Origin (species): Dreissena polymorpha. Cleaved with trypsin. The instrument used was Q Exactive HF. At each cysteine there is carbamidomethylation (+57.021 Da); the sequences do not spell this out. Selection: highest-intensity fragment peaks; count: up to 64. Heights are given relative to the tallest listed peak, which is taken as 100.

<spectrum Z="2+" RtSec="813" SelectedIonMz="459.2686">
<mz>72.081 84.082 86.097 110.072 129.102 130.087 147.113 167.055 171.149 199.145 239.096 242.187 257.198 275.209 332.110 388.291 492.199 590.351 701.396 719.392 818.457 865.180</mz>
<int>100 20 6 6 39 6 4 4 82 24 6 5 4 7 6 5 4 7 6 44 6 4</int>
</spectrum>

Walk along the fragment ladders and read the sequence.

Precursor m/z 459.2686, charge 2+, neutral mass 916.523 Da.

y ladder, read from the C-terminal end, beginning with water plus a proton (19.018):
y1 147.113: +128.095 = K
y2 275.209: +128.096 = K
y3 388.291: +113.082 = L/I
y5 590.351: +202.060 = a gap (could be A + M, or D + S, in either order)
y6 719.392: +129.041 = E
y7 818.457: +99.065 = V
How far from the last y ion to MH+? 99.07 = V

Result: VVE[gap 202.060]LKK, incomplete where a mass is shown. Any L could be I.

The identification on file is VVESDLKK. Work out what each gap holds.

SD accounts for the 202.060 gap (calc. 202.059).
Its calculated mass is 916.523 Da, and the precursor gives 916.523.

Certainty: confident
Matched peaks: 72.081 (imm V), 84.082 (imm K-NH3), 86.097 (imm L/I), 129.102 (y1-H2O), 130.087 (y1-NH3), 147.113 (y1), 171.149 (a2), 199.145 (b2), 242.187 (internal LK), 257.198 (y2-H2O), 275.209 (y2), 332.110 (internal ESD), 388.291 (y3), 590.351 (y5), 719.392 (y6), 818.457 (y7)